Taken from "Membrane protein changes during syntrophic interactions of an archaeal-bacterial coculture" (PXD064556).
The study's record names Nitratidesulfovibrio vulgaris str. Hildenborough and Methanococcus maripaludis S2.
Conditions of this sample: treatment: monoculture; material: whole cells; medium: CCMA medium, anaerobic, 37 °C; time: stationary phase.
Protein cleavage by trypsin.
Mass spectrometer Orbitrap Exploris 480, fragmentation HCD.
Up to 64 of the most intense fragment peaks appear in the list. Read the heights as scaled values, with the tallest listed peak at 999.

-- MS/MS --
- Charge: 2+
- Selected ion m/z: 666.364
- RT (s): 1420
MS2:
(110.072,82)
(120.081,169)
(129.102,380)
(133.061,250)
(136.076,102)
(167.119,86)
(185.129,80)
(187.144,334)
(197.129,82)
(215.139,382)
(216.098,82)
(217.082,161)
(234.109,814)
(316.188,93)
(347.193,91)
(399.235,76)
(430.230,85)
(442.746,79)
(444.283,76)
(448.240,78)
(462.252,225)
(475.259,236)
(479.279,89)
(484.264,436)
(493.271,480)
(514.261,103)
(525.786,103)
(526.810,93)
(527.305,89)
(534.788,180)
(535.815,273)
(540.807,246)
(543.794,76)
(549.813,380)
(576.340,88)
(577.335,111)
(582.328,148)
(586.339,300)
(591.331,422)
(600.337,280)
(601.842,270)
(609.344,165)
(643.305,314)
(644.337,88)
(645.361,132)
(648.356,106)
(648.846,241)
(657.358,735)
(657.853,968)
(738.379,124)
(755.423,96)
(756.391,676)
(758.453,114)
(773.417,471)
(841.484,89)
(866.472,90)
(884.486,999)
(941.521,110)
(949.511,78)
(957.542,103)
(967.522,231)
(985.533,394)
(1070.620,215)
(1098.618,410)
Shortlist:
  ELRDELKTLTN 0.99
Modified residues: none | Monoisotopic mass: 1330.7092 Da | Precursor neutral mass: 1330.713 Da | Residues the ladder does not order: L2-R3
Marked peaks:
133.061 y1
215.139 a2
216.098 y2-H2O
217.082 y2-NH3
234.109 y2
316.188 int. TLT
347.193 y3
399.235 b3
430.230 y4-H2O
442.746 b7++
444.283 int. KTLT
448.240 y4
484.264 b8-H2O++
493.271 b8++
514.261 b4
540.807 b9-H2O++
549.813 b9++
576.340 y5
591.331 b10-H2O++
600.337 b10++
601.842 y10++
643.305 b5
657.358 precursor-H2O++
657.853 precursor-NH3++
738.379 b6-H2O
756.391 b6
866.472 b7-H2O
884.486 b7
957.542 a8
967.522 b8-H2O
985.533 b8
1070.620 a9
1098.618 b9